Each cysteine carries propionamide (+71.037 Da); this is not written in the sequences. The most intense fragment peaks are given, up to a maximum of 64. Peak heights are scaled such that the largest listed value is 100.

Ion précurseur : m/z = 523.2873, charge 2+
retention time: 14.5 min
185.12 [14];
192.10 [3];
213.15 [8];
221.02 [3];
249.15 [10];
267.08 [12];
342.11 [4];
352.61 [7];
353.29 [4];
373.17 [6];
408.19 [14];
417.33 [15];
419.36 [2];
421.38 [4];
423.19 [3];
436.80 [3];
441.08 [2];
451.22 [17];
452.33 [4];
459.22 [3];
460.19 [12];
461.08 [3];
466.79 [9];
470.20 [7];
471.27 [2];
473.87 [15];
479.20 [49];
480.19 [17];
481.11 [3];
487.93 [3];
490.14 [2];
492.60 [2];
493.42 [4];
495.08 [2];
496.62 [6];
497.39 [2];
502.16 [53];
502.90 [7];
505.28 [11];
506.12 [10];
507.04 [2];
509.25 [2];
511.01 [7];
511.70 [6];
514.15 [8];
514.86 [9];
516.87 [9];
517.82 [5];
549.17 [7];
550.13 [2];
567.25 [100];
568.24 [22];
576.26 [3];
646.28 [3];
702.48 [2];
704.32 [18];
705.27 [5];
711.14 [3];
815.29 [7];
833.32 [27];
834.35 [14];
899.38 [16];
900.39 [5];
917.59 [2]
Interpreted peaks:
ion	m/z
a2	185.12
b2	213.15
b3	342.11
y6 2+	352.61
y3	373.17
y7-H2O 2+	408.19
y7 2+	417.33
a4	451.22
y4	470.20
y4 isotope	471.27
y8 2+	473.87
b4	479.20
b4 isotope	480.19
y5-H2O	549.17
y5-H2O isotope	550.13
y5	567.25
y5 isotope	568.24
b5	576.26
y6	704.32
y6 isotope	705.27
y7-H2O	815.29
y7	833.32
y7 isotope	834.35
b8	899.38
b8 isotope	900.39
Match: VIEHPPPEK
ID confidence: high
Competing matches: none
Modifications: none; Calculated monoisotopic mass: 1044.5604 Da; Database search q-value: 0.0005; Precursor neutral mass: 1044.560 Da; Residues the ladder does not order: P7-E8

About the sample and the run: Taxonomy: Mus musculus. Sample conditions: strain: male embryonic stem cells, Xist-TetOP; material: differentiating embryonic stem cells; treatment: doxycycline (Xist induction); dose: 1.5 µg/ml; time: day 3 of differentiation; medium: LIF withdrawal differentiation medium (DMEM, 10% FBS); extract: Xist ChIRP pull-down, SDS-PAGE separated. Digestion enzyme: trypsin. Run on LTQ Orbitrap Velos. Expect fragment mass errors of up to 0.5 m/z.